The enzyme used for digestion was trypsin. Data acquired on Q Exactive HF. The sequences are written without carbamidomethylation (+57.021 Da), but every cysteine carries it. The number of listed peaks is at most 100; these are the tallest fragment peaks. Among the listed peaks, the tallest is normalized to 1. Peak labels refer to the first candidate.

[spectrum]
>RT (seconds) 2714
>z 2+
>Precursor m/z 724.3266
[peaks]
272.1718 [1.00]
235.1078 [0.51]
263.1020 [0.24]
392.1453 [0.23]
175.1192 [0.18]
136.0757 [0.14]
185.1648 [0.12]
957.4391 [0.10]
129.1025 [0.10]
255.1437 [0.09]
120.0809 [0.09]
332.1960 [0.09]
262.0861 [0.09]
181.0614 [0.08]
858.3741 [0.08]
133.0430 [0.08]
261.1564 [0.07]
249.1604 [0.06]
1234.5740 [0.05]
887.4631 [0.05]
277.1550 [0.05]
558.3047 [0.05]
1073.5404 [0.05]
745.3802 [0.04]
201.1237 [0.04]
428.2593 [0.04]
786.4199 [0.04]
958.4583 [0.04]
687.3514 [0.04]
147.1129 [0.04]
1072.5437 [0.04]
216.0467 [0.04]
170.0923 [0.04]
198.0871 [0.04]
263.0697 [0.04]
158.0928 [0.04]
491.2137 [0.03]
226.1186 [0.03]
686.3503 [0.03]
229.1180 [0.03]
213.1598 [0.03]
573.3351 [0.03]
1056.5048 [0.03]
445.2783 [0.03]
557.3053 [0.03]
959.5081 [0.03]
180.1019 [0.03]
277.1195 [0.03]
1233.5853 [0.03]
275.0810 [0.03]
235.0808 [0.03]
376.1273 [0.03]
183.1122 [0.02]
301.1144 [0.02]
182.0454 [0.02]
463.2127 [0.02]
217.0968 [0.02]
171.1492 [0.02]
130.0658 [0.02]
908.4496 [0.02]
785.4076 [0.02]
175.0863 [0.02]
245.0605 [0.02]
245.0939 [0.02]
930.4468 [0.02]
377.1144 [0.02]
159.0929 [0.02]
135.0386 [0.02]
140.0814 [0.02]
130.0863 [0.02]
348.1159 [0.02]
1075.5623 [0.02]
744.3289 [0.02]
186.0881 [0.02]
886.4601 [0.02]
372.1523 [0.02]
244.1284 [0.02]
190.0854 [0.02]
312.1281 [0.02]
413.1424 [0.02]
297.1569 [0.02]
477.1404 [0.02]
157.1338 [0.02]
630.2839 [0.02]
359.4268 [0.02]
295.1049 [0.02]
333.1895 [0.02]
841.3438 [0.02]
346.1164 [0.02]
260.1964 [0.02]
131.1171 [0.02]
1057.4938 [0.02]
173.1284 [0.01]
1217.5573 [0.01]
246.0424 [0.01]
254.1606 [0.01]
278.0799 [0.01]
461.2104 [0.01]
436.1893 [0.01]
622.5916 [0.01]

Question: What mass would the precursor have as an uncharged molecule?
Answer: Multiplying (m/z − 1.00728) by 2 gives a neutral mass of 1446.639 Da.

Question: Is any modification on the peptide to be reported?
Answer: No modifications to list.

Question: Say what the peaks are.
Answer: 175.1192 y1 +R | 272.1718 y2 +P | 630.2839 y5 +END | 744.3289 y6 +N | 858.3741 y7 +N | 957.4391 y8 +V | 1056.5048 y9 +V | 263.1020 b2 +DF | 392.1453 b3 +E | 491.2137 b4 +V | 158.0928 y1-NH3 | 254.1606 y2-H2O | 255.1437 y2-NH3 | 841.3438 y7-NH3 | 245.0939 b2-H2O | 235.1078 a2 | 201.1237 internal-EV-CO | 229.1180 internal-EV | 277.1195 internal-FE | 120.0809 imm F

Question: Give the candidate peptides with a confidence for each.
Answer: DFEVVNNENDPR [0.99]

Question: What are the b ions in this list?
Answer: b2, b3 and b4.

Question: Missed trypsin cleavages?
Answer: Missed cleavages: none.